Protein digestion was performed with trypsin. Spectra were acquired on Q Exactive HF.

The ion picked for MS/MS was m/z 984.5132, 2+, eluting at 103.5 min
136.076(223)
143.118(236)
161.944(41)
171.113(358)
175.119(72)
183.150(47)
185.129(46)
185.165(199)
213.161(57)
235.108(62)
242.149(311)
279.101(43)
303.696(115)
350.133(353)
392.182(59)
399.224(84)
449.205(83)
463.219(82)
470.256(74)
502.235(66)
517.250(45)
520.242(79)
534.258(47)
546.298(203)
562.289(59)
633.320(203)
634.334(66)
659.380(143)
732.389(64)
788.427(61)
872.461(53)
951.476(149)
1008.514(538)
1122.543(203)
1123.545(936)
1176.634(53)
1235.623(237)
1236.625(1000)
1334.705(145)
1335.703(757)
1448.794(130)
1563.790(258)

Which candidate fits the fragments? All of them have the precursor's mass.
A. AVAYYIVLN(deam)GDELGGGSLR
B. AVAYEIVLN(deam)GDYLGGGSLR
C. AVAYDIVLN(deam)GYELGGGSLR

Candidate C.

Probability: 0.99
Fragment matches: 1236.63 y12, 1123.55 y11, 1335.70 y13, 1008.51 y10, 171.11 b2, 350.13 int. AYD, 242.15 b3, 1563.79 y15, 143.12 a2, 136.08 immonium Y, 633.32 b6, 546.30 y6, 185.17 int. IV-CO, 951.48 y9, 659.38 y7, 1448.79 y14, 449.21 int. VAYD, 463.22 int. AYDI, 520.24 b5, 175.12 y1, 502.24 b5-H2O, 732.39 b7, 235.11 int. AY, 788.43 y8, 392.18 int. YDI, 213.16 int. IV